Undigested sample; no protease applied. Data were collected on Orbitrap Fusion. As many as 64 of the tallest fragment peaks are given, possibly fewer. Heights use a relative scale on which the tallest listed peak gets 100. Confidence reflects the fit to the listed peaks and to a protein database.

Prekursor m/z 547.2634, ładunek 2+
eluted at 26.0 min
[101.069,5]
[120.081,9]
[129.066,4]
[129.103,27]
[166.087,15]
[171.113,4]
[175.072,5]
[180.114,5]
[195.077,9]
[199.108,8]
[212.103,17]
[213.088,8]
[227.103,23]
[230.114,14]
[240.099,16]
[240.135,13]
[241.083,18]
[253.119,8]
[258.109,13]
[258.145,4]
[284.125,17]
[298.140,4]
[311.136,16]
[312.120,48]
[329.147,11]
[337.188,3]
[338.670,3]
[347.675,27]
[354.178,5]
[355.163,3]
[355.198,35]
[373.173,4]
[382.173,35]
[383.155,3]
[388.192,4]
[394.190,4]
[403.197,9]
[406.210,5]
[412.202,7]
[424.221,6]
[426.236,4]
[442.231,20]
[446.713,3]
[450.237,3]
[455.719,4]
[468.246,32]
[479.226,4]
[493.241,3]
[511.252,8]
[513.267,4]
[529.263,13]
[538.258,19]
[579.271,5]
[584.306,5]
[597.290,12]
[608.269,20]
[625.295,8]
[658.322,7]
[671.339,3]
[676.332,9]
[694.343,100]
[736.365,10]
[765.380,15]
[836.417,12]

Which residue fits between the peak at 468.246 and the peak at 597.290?
With a residue mass of 129.043, glutamate (E) matches the gap of 129.044.

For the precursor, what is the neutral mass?
Taking the proton mass 1.00728 off the m/z and then multiplying by 2 gives 1092.512 Da.

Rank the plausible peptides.
QEAAPEKSSF
Estimated confidence: secure

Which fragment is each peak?
166.087 is y1 +F, 253.119 is y2 +S, 468.246 is y4 +KS, 597.290 is y5 +E, 694.343 is y6 +P, 347.675 is y6^2+, 765.380 is y7 +A, 836.417 is y8 +A, 258.109 is b2 +QE, 329.147 is b3 +A, 450.237 is y4-H2O, 676.332 is y6-H2O, 338.670 is y6-H2O^2+, 240.099 is b2-H2O, 241.083 is b2-NH3, 311.136 is b3-H2O, 312.120 is b3-NH3, 382.173 is b4-H2O, 383.155 is b4-NH3, 479.226 is b5-H2O, 608.269 is b6-H2O, 736.365 is b7-H2O, 412.202 is b8-H2O^2+, 455.719 is b9-H2O^2+, 230.114 is a2, 538.258 is precursor-H2O^2+, 175.072 is SS internal, 199.108 is PE-CO internal, 227.103 is PE internal, 240.135 is AAP internal, 258.145 is EK internal, 298.140 is APE internal, 337.188 is PEK-H2O internal, 355.198 is PEK internal, 426.236 is APEK internal, 442.231 is PEKS internal, 529.263 is PEKSS internal, 120.081 is imm(F)

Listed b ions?
b2 and b3.